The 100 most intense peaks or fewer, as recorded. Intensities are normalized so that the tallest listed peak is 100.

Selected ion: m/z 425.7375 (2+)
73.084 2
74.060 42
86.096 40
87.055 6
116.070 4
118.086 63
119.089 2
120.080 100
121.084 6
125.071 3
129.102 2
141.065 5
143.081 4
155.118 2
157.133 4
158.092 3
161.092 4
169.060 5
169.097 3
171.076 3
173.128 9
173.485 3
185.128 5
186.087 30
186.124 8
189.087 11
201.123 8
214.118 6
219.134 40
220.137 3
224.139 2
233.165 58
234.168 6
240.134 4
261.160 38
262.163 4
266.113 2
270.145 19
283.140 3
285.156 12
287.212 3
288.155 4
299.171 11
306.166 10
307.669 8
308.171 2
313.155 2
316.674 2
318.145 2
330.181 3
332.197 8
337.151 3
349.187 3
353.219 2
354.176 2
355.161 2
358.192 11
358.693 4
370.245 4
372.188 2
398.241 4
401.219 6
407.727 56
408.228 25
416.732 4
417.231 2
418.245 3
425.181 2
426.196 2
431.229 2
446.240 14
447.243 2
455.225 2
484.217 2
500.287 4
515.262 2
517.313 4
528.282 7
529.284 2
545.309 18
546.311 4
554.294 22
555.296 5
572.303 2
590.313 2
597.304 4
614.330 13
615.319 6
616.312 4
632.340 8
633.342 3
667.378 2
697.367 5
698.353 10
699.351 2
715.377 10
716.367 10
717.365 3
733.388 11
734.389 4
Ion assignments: [(118.09, "y1+ +V"), (219.13, "y2+ +T"), (306.17, "y3+ +S"), (590.31, "y6+ +ANV"), (261.16, "b2+ +FL"), (332.20, "b3+ +A"), (446.24, "b4+ +N"), (545.31, "b5+ +V"), (632.34, "b6+ +S"), (733.39, "b7+ +T"), (201.12, "y2-H2O+"), (288.16, "y3-H2O+"), (572.30, "y6-H2O+"), (528.28, "b5-NH3+"), (614.33, "b6-H2O+"), (615.32, "b6-NH3+"), (715.38, "b7-H2O+"), (716.37, "b7-NH3+"), (233.17, "a2+"), (418.25, "a4+"), (517.31, "a5+"), (416.73, "precursor-H2O++"), (157.13, "int. LA-CO"), (158.09, "int. AN-CO"), (161.09, "int. ST-CO"), (171.08, "int. ST-H2O"), (185.13, "int. LA"), (186.09, "int. AN"), (186.12, "int. NV-CO"), (189.09, "int. ST"), (214.12, "int. NV"), (285.16, "int. ANV"), (299.17, "int. LAN"), (372.19, "int. ANVS"), (398.24, "int. LANV"), (74.06, "Imm-T"), (86.10, "Imm-L/I"), (87.06, "Imm-N"), (120.08, "Imm-F"), (119.09, "y1+ M+1"), (121.08, "Imm-F M+1"), (220.14, "y2+ M+1"), (234.17, "a2+ M+1"), (262.16, "b2+ M+1"), (417.23, "precursor-H2O++ M+1"), (447.24, "b4+ M+1"), (529.28, "b5-NH3+ M+1"), (546.31, "b5+ M+1"), (633.34, "b6+ M+1"), (717.37, "b7-NH3+ M+1"), (734.39, "b7+ M+1")]
Candidate: FLANVSTV
Match confidence: 99%
Modifications: none | Formula: C39H63N9O12 | Error: +1.0 ppm | Backbone bonds with an ion: 6 of 7 | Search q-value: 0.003 | Organism: Bos taurus | Neutral mass: 849.460 Da

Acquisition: Taxon: Homo sapiens. Experimental condition: run type: fraction series; strain: SK-N-MC expressing HLA-A*02:01; material: cells; health: Ewing sarcoma; treatment: interferon gamma; dose: 100 IU/mL; time: 24 h; extract: HLA class I peptides (bb7.2 immunoprecipitation); fraction: 8. The peptides under study were measured in the absence of a protease digestion step. Run on Orbitrap Fusion, fragmented with HCD.